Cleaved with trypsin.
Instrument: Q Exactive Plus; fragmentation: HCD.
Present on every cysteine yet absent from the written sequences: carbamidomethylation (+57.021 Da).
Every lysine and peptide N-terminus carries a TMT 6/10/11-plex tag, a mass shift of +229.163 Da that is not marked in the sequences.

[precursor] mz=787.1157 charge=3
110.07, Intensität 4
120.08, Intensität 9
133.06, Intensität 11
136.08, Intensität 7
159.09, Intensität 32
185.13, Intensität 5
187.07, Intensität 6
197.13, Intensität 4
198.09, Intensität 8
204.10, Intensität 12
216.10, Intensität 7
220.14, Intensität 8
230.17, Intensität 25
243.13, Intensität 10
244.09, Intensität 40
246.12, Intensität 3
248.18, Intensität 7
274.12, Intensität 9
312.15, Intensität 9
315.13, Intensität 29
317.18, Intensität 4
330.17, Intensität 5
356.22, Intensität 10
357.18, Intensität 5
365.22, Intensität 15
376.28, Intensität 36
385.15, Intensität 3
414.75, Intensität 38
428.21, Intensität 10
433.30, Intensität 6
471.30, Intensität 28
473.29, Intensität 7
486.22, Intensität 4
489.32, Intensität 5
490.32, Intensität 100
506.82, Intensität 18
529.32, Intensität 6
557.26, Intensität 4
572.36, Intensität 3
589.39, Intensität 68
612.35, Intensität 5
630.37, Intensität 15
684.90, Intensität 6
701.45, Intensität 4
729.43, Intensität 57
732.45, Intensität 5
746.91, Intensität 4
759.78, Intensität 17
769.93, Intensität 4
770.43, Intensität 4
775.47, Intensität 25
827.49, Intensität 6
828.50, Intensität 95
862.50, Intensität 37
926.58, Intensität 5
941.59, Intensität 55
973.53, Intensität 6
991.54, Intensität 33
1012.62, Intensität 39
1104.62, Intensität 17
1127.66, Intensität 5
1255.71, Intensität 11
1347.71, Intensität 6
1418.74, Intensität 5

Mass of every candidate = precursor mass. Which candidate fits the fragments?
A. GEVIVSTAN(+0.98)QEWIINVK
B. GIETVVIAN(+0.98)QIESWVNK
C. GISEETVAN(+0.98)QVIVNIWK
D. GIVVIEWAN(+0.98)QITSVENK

It is B, GIETVVIAN(+0.98)QIESWVNK.

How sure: 0.98
Annotation: y1 at 376.28, y2 at 490.32, y3 at 589.39, y4 at 775.47, y5 at 862.50, y6 at 991.54, y7 at 1104.62, y9 at 1347.71, y10 at 1418.74, b3 at 529.32, b4 at 630.37, b5 at 729.43, b6 at 828.50, b7 at 941.59, b8 at 1012.62, b9 at 1127.66, b10 at 1255.71, y2-NH3 at 473.29, y3-NH3 at 572.36, y6-H2O at 973.53, b4-H2O at 612.35, internal IA at 185.13, internal AN(+0.98) at 187.07, internal N(+0.98)Q-CO at 216.10, internal IE at 243.13, internal N(+0.98)Q at 244.09, internal SW-CO at 246.12, internal SW at 274.12, internal ETV-H2O at 312.15, internal AN(+0.98)Q at 315.13, internal ETV at 330.17, internal N(+0.98)QI at 357.18, internal IAN(+0.98)Q at 428.21, internal N(+0.98)QIE at 486.22, immonium W at 159.09, cleaved tag at 230.17